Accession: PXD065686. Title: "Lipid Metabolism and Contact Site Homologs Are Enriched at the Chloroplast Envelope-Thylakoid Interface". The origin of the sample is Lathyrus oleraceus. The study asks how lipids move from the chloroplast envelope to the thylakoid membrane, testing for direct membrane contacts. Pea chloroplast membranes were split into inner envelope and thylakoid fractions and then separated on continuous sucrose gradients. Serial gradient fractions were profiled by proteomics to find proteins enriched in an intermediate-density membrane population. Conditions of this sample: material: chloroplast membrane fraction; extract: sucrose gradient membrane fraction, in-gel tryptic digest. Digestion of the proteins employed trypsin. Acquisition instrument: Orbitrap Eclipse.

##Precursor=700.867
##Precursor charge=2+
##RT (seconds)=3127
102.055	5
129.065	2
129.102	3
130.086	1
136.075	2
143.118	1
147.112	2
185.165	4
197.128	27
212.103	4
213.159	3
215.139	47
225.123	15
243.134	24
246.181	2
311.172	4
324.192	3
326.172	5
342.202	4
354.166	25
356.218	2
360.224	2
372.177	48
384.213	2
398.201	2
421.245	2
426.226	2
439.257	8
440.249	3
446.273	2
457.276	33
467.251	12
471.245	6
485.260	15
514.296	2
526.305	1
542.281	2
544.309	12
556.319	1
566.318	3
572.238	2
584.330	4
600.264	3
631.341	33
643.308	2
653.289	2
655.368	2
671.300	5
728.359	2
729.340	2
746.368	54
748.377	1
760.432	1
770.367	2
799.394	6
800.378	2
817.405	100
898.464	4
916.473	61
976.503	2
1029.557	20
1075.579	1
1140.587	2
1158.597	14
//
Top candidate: EIEIVAN[Deamidated]SSPNVK
Assignment confidence: 99%
Formula: C60H101N15O23; Calculated mass: 1399.7195 Da; Explained intensity: 87%; Cleavages seen: 11 of 12; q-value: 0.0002; Measured neutral mass: 1399.719 Da; Order not fixed by the main ion series: E1-I2
Ion assignments: 102.055 a1, 129.102 y1-H2O, 130.086 y1-NH3, 147.112 y1, 185.165 int. IV-CO, 212.103 int. PN, 213.159 int. IV, 215.139 a2, 225.123 b2-H2O, 243.134 b2, 246.181 y2, 311.172 int. PNV, 324.192 int. EIV-H2O, 342.202 int. EIV, 354.166 b3-H2O, 356.218 int. IEI, 360.224 y3, 372.177 b3, 398.201 int. SPNV, 440.249 y4-NH3, 457.276 y4, 467.251 b4-H2O, 485.260 b4, 544.309 y5, 566.318 b5-H2O, 584.330 b5, 631.341 y6, 655.368 b6, 728.359 y7-H2O, 729.340 y7-NH3, 746.368 y7, 799.394 y8-H2O, 800.378 y8-NH3, 817.405 y8, 898.464 y9-H2O, 916.473 y9, 1029.557 y10, 1140.587 y11-H2O, 1158.597 y11